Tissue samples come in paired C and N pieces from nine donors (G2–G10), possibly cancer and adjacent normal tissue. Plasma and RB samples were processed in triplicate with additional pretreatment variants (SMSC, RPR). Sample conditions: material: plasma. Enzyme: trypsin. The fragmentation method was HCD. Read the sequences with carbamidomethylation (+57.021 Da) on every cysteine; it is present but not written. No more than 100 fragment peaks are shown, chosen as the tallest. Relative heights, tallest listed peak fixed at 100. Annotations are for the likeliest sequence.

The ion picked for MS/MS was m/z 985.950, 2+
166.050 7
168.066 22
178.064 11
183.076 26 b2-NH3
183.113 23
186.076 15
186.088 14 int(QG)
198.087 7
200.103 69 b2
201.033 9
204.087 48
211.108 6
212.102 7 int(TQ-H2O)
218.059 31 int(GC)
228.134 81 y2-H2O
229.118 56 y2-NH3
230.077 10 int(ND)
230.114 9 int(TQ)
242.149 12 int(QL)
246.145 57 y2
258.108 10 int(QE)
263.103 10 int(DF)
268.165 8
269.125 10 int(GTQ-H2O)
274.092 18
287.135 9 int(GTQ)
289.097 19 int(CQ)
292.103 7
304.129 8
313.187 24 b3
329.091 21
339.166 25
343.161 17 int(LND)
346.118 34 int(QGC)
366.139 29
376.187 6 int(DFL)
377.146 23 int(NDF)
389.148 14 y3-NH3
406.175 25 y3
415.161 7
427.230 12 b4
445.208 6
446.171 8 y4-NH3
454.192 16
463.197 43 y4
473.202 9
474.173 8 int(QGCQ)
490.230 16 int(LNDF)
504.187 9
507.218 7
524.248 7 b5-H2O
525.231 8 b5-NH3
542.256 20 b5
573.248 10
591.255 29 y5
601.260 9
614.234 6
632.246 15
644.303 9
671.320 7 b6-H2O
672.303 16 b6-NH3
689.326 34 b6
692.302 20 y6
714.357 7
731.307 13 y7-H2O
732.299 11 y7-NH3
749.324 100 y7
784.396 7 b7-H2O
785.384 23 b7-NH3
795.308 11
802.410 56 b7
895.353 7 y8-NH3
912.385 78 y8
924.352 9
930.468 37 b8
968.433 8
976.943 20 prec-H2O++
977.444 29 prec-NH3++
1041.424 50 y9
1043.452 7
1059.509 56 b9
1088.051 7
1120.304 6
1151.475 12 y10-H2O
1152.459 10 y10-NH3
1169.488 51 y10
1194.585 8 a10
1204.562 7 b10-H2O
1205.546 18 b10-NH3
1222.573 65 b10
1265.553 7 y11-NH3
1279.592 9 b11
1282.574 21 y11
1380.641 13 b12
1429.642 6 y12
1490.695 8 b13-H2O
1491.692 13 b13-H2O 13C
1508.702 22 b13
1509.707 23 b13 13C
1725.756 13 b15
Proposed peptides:
* AQLNDFLQEYGTQGCQV, 99%
Modified residues: only the fixed ones
Matched intensity: 79%
Backbone bonds with an ion: 14 of 16
Order not shown by the fragments: A1-Q2, Q16-V17